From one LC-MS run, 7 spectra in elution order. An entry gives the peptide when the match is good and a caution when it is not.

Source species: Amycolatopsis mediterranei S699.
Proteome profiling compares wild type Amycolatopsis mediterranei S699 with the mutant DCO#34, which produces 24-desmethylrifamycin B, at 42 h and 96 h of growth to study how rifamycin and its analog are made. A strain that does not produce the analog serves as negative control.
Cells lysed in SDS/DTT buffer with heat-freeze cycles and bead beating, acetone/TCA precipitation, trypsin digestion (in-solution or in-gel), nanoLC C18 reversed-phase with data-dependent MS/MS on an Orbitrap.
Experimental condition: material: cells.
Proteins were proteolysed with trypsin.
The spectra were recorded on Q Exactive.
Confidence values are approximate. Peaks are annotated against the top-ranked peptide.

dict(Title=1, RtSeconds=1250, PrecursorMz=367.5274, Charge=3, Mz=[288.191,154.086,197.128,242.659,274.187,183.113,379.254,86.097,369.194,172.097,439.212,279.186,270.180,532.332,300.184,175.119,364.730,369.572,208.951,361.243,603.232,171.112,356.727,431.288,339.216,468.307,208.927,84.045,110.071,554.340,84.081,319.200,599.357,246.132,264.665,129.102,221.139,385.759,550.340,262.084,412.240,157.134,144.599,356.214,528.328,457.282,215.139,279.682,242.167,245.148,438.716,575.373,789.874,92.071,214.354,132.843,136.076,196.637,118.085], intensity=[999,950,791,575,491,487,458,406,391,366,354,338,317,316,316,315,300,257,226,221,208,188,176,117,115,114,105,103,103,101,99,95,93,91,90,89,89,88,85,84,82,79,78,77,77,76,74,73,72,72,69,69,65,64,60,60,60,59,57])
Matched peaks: -
Candidate: unassigned

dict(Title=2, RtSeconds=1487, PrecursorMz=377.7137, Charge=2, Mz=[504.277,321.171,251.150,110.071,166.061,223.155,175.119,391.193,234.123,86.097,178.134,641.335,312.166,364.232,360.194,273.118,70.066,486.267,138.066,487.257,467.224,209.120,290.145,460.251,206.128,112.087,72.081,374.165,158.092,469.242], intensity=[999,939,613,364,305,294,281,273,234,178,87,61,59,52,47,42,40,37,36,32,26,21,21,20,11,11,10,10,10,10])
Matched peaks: 504.277 y6 | 641.335 y7 | 321.171 y7(2+) | 251.150 b2 | 486.267 y6-H2O | 487.257 y6-NH3 | 312.166 y7-H2O(2+) | 223.155 a2 | 86.097 Imm-L/I | 110.071 Imm-H
Candidate: LHGGAATK - 30% or something unlisted - 70%

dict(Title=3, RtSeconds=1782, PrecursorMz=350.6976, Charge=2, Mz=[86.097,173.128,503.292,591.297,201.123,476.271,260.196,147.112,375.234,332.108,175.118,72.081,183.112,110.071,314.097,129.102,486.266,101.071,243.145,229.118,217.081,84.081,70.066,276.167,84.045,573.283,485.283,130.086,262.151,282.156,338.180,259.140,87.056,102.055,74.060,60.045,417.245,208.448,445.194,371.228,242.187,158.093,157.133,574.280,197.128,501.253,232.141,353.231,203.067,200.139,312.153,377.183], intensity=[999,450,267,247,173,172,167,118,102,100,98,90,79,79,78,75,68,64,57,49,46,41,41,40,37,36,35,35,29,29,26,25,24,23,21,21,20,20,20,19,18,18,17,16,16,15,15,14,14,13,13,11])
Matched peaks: -
Candidate: unidentified

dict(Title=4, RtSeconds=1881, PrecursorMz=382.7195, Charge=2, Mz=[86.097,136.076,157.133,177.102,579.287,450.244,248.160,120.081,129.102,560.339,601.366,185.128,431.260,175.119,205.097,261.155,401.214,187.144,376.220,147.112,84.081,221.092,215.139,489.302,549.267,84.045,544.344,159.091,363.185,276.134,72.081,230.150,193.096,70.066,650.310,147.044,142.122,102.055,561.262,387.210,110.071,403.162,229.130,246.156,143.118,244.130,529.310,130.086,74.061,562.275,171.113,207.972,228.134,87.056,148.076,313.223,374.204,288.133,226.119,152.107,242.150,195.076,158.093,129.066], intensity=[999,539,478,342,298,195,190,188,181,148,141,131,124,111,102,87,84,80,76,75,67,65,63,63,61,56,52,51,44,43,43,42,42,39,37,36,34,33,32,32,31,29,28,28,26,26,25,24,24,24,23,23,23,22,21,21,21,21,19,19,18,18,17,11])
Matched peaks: 147.112 y1 | 248.160 y2 | 376.220 y4 | 489.302 y5 | 560.339 y6 | 205.097 b2 | 276.134 b3 | 129.102 y1-H2O | 130.086 y1-NH3 | 230.150 y2-H2O | 177.102 a2 | 374.204 precursor-NH3(2+) | 242.150 internal-ALG | 74.061 Imm-T | 84.081 Imm-K-NH3 | 86.097 Imm-L/I | 120.081 Imm-F
Candidate: GFALGATK - 80% or YGIGLNK - 5% or something unlisted - 15%
The evidence is split between these peptides.

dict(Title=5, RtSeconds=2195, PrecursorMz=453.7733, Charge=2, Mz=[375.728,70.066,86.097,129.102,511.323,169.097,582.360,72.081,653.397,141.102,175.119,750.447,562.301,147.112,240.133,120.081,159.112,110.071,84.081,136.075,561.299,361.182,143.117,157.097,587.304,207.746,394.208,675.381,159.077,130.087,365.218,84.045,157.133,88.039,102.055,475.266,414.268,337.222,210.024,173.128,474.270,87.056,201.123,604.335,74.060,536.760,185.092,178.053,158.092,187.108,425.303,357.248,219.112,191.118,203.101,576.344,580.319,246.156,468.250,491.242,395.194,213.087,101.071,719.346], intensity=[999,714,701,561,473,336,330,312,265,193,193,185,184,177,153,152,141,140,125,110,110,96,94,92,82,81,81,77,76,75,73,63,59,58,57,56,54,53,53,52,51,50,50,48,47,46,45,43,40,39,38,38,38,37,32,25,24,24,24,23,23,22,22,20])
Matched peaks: -
Candidate: no reliable match

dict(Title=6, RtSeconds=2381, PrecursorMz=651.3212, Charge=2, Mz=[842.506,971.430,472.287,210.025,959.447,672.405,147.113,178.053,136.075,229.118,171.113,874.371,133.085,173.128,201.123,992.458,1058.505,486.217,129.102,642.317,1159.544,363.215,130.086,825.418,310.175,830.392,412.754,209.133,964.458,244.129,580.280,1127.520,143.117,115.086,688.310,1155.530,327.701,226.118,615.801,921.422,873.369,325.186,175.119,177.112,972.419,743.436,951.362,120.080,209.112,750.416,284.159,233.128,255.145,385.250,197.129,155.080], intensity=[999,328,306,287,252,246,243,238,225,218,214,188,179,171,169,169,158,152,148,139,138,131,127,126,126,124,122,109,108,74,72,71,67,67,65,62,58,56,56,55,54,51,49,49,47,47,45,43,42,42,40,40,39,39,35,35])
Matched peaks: -
Candidate: no peptide assigned

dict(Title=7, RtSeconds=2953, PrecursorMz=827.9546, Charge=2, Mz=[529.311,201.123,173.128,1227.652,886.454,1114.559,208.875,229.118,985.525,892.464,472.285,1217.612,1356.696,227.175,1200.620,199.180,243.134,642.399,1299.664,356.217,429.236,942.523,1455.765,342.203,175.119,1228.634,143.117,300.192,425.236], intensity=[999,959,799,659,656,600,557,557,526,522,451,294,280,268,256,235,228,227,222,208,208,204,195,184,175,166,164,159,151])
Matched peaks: -
Candidate: unidentified
Some peaks fit a peptide that may have been co-isolated: TVVELEVDEIGPSLR (2+, m/z 828.45): 175.119 y1 | 201.123 b2 | 300.192 b3 | 429.236 b4 | 472.285 y4 | 529.311 y5 | 985.525 y9 | 1227.652 y11 | 1356.696 y12 | 1455.765 y13